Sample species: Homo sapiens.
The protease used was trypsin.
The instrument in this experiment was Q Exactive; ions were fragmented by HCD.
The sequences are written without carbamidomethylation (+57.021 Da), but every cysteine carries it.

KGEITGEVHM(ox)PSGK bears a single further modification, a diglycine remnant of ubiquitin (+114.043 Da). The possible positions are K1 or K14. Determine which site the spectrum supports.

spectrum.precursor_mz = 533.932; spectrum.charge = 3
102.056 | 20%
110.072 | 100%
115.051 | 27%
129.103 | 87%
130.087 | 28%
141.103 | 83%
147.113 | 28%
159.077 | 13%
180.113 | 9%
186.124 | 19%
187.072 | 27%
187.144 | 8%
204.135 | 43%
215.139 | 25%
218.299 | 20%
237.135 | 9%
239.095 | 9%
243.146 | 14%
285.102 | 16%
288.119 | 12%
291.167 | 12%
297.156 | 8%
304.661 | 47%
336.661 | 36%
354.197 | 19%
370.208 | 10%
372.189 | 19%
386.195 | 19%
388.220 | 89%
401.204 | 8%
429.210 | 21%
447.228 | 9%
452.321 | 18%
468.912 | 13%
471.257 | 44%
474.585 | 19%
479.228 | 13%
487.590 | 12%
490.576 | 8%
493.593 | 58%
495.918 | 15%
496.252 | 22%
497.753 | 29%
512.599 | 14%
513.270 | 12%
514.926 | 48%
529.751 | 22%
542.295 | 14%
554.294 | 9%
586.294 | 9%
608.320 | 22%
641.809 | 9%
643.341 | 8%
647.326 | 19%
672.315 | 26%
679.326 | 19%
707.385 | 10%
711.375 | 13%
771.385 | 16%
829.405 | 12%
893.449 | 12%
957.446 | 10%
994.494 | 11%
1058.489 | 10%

Modification at K1 explains y2 at 204.135, y6++ at 336.661 and y4 at 388.220; modification at K14 does not. It is on K1, making the peptide K(gg)GEITGEVHM(ox)PSGK.

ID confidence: 0.99
Ions assigned: 147.113 is y1 | 204.135 is y2 | 291.167 is y3 | 388.220 is y4 | 672.315 is y6 | 336.661 is y6++ | 771.385 is y7 | 386.195 is y7++ | 957.446 is y9 | 479.228 is y9++ | 1058.489 is y10 | 529.751 is y10++ | 586.294 is y11++ | 679.326 is y13++ | 429.210 is b3 | 542.295 is b4 | 643.341 is b5 | 829.405 is b7 | 129.103 is y1-H2O | 130.087 is y1-NH3 | 186.124 is y2-H2O | 370.208 is y4-H2O | 471.257 is y5-CH4SO | 608.320 is y6-CH4SO | 304.661 is y6-CH4SO++ | 707.385 is y7-CH4SO | 354.197 is y7-CH4SO++ | 893.449 is y9-CH4SO | 447.228 is y9-CH4SO++ | 994.494 is y10-CH4SO | 497.753 is y10-CH4SO++ | 554.294 is y11-CH4SO++ | 641.809 is y12-H2O++ | 647.326 is y13-CH4SO++ | 512.599 is prec-CH4SO+++ | 288.119 is int. TGE | 401.204 is int. GEIT | 102.056 is E immonium | 110.072 is H immonium